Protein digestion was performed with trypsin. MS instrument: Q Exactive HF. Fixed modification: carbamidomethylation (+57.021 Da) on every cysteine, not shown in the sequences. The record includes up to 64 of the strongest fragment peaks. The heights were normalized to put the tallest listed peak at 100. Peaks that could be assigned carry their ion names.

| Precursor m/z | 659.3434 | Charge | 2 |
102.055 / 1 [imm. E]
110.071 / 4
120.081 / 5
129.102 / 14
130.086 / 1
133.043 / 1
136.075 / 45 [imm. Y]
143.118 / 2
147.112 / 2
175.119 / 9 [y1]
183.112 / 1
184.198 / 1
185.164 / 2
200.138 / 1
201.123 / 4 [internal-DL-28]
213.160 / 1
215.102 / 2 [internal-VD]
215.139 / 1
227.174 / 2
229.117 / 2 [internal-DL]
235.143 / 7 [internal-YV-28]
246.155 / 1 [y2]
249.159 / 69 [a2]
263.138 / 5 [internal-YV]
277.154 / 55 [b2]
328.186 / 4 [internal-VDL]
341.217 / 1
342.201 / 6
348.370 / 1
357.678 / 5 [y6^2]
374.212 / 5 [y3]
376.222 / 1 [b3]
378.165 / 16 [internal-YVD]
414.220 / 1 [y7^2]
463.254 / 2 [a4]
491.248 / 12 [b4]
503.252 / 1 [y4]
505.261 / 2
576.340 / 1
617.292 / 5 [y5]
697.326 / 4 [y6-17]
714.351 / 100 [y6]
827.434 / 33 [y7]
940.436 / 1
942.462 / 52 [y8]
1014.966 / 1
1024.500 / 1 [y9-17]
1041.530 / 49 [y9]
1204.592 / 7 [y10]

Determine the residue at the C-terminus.
Arginine (R)

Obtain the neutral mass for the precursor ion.
Subtract 1.00728 from the m/z and multiply the result by 2: 1316.672 Da.

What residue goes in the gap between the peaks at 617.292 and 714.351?
Here the gap is 97.059, a match for proline (P) with its residue mass of 97.053.

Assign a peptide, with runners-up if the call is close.
IYVDLPNEQAR
ID confidence: very high
Close rivals: nothing close

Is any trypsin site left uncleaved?
None present.